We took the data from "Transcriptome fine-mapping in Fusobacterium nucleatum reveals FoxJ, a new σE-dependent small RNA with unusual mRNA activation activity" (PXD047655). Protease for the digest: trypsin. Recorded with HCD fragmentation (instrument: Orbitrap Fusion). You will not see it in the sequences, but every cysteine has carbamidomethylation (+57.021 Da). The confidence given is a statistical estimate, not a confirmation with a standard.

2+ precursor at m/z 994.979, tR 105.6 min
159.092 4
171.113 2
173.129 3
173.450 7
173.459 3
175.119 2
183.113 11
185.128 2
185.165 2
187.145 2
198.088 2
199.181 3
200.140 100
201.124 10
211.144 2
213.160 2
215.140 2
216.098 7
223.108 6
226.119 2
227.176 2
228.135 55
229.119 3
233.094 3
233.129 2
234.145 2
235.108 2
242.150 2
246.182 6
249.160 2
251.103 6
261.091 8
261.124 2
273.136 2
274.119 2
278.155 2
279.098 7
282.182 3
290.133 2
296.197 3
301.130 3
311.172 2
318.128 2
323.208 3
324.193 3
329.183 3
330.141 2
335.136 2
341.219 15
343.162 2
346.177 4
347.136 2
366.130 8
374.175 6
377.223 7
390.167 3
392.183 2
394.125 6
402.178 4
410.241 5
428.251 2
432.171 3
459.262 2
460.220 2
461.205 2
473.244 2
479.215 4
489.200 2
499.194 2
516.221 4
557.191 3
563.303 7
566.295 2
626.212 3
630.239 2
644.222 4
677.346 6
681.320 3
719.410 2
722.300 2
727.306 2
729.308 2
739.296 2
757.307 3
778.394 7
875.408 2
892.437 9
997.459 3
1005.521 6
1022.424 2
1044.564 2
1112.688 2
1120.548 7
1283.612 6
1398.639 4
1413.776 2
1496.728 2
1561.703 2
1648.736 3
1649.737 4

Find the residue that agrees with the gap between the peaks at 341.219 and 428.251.
Observed 87.032, residue mass 87.032, matched to serine (S).

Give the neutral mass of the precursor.
The calculation (m/z − 1.00728) × 2 returns 1987.943 Da.

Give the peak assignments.
- y2, 246.182
- y3, 377.223
- y4, 563.303
- y5, 677.346
- y6, 778.394
- y7, 892.437
- y8, 1005.521
- y9, 1120.548
- y10, 1283.612
- y11, 1398.639
- y12, 1561.703
- y13, 1648.736
- b2, 228.135
- b3, 341.219
- b4, 428.251
- y7-NH3, 875.408
- b3-H2O, 323.208
- b3-NH3, 324.193
- b4-H2O, 410.241
- a2, 200.140
- int(IS-CO), 173.129
- int(IS-H2O), 183.113
- int(NT-H2O), 198.088
- int(II-CO), 199.181
- int(IS), 201.124
- int(NT), 216.098
- int(SY-CO), 223.108
- int(II), 227.176
- int(DI), 229.119
- int(SY-H2O), 233.094
- int(SY), 251.103
- int(NW-CO), 273.136
- int(YD), 279.098
- int(WM-CO), 290.133
- int(NW), 301.130
- int(INT-H2O), 311.172
- int(WM), 318.128
- int(INT), 329.183
- int(NTN), 330.141
- int(DIN), 343.162
- int(SYD), 366.130
- int(YDI), 392.183
- int(DYD), 394.125
- int(TNW), 402.178
- int(NWM), 432.171
- int(ISYD), 479.215
- int(NTNW), 516.221
- int(YDYD), 557.191
- W immonium, 159.092
- y13 13C, 1649.737

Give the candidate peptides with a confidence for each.
  NIISYDYDINTNWMVK, near certain, 99%

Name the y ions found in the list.
y2, y3, y4, y5, y6, y7, y8, y9, y10, y11, y12 and y13.